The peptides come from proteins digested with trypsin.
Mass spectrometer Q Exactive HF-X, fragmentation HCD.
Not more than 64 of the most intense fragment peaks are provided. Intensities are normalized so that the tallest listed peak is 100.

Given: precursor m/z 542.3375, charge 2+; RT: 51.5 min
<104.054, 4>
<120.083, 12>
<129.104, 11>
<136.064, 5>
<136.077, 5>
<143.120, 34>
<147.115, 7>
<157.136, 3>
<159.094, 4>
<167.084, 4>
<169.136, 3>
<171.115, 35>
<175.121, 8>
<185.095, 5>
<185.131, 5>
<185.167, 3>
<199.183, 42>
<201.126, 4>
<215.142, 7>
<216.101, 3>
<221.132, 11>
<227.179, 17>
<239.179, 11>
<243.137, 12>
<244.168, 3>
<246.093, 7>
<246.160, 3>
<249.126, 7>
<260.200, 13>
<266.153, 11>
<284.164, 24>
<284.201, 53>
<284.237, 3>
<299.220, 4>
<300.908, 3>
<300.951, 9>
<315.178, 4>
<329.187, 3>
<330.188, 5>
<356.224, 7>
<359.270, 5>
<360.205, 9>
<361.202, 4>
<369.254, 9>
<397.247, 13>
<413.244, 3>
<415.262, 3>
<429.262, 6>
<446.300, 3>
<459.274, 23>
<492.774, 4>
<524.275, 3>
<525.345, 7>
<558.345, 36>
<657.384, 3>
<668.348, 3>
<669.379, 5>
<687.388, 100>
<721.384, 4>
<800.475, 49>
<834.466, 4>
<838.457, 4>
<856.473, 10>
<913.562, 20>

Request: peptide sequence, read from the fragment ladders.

Neutral precursor mass: 1082.660 Da, from m/z 542.3375 at charge 2+.

y series, reading in from the C-terminus, initial value water plus a proton (19.018):
y1 175.121: +156.103 = R
y2 246.160: +71.039 = A
y3 360.205: +114.045 = N
y4 459.274: +99.069 = V
y5 558.345: +99.071 = V
y6 687.388: +129.043 = E
y7 800.475: +113.087 = L/I
y8 913.562: +113.087 = L/I
End of the y ladder to MH+: 170.11 = a gap that fits A + V, or G + L/I (order open)

The b ions, taken from the N-terminus, build up from a proton (1.007):
b2 171.115: +170.108 = a gap that fits A + V, or G + L/I (order open)
b3 284.201: +113.086 = L/I

So far the sequence reads (170.108 Da)LLEVVNAR, with masses in place of the unread parts. I and L are not distinguished.

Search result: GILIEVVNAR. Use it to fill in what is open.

The gap of 170.108 is GI, calculated 170.106.
Calculated mass 1082.645 Da; observed 1082.660 Da.

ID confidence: 0.99
Peak assignments: {"687.388": "y6", "284.201": "b3", "800.475": "y7", "199.183": "int(IL-CO)", "558.345": "y5", "171.115": "b2", "143.120": "a2", "459.274": "y4", "913.562": "y8", "227.179": "int(IL)", "243.137": "int(IE)", "360.205": "y3", "175.121": "y1", "215.142": "int(IE-CO)", "356.224": "int(LIE)", "669.379": "y6-H2O", "246.160": "y2"}